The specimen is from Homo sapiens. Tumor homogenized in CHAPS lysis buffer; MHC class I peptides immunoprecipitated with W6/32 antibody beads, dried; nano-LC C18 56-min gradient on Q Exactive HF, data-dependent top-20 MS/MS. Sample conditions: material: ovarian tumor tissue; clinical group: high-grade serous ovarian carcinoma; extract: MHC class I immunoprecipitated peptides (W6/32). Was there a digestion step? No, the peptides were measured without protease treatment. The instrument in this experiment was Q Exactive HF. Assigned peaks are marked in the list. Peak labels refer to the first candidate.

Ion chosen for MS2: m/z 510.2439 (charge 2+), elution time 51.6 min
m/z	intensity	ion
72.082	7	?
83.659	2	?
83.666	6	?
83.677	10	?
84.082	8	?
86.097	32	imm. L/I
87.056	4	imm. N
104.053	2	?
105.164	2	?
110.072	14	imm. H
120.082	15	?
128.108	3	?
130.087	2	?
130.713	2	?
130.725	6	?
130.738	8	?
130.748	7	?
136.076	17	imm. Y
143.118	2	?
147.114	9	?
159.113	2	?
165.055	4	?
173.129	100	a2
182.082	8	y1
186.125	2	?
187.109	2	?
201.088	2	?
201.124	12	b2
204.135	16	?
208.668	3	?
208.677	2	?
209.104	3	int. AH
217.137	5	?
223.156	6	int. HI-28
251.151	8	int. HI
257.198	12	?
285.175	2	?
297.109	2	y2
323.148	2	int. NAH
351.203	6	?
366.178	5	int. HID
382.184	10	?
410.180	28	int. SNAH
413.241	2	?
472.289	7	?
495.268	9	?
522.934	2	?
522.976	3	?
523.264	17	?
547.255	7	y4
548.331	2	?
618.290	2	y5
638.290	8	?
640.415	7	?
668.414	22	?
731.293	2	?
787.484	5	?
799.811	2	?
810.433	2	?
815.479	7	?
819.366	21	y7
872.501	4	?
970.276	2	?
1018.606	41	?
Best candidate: SLSNAHIDY
Posterior probability: 99%
Modifications: none; Observed mass: 1018.473 Da